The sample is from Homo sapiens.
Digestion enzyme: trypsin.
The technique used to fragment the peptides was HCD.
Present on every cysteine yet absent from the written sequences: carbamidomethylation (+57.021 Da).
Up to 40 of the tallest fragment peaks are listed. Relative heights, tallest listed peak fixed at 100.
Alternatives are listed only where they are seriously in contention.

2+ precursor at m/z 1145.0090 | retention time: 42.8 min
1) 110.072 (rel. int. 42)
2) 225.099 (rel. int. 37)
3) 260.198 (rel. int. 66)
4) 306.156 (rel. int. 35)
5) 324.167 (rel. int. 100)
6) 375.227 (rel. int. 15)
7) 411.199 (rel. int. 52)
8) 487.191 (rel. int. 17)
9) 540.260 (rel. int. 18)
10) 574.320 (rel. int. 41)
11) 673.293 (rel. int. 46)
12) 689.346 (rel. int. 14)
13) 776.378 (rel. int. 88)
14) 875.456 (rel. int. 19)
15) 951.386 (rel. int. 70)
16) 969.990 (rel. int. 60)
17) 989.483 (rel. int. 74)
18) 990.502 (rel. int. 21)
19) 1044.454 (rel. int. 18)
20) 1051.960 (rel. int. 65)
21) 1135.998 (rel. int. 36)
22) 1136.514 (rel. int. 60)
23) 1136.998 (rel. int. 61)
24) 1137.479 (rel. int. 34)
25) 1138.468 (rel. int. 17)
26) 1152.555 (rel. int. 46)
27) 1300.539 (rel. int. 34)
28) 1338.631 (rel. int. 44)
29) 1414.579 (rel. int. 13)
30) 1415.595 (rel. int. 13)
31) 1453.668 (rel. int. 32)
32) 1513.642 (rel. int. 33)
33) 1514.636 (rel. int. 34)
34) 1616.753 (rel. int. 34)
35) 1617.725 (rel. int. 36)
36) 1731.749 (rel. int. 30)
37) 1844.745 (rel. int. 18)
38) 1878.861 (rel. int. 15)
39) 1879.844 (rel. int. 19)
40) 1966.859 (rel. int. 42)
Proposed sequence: SVHSFDYDWYNVSDQADLK - very strong, 99%
Modified residues: none
Precursor mass error: +0.5 ppm
Share of listed intensity explained: 79%
Bonds covered: 15 of 18
Neutral mass: 2288.003 Da
Order taken from the database: S1-V2, Q15-A16, L18-K19
Ion assignments:
1) 110.072 (rel. int. 42) (H immonium)
2) 225.099 (rel. int. 37) (internal-HS)
3) 260.198 (rel. int. 66) (y2)
4) 306.156 (rel. int. 35) (b3-H2O)
5) 324.167 (rel. int. 100) (b3)
6) 375.227 (rel. int. 15) (y3)
7) 411.199 (rel. int. 52) (b4)
8) 487.191 (rel. int. 17) (internal-HSFD)
9) 540.260 (rel. int. 18) (b5-H2O)
10) 574.320 (rel. int. 41) (y5)
11) 673.293 (rel. int. 46) (b6)
12) 689.346 (rel. int. 14) (y6)
13) 776.378 (rel. int. 88) (y7)
14) 875.456 (rel. int. 19) (y8)
15) 951.386 (rel. int. 70) (b8)
16) 969.990 (rel. int. 60) (?)
17) 989.483 (rel. int. 74) (y9)
18) 990.502 (rel. int. 21) (?)
19) 1044.454 (rel. int. 18) (?)
20) 1051.960 (rel. int. 65) (y17 2+)
21) 1135.998 (rel. int. 36) (parent-H2O 2+)
22) 1136.514 (rel. int. 60) (parent-NH3 2+)
23) 1136.998 (rel. int. 61) (?)
24) 1137.479 (rel. int. 34) (b9)
25) 1138.468 (rel. int. 17) (?)
26) 1152.555 (rel. int. 46) (y10)
27) 1300.539 (rel. int. 34) (b10)
28) 1338.631 (rel. int. 44) (y11)
29) 1414.579 (rel. int. 13) (b11)
30) 1415.595 (rel. int. 13) (?)
31) 1453.668 (rel. int. 32) (y12)
32) 1513.642 (rel. int. 33) (b12)
33) 1514.636 (rel. int. 34) (b12 iso1)
34) 1616.753 (rel. int. 34) (y13)
35) 1617.725 (rel. int. 36) (?)
36) 1731.749 (rel. int. 30) (y14)
37) 1844.745 (rel. int. 18) (?)
38) 1878.861 (rel. int. 15) (?)
39) 1879.844 (rel. int. 19) (?)
40) 1966.859 (rel. int. 42) (?)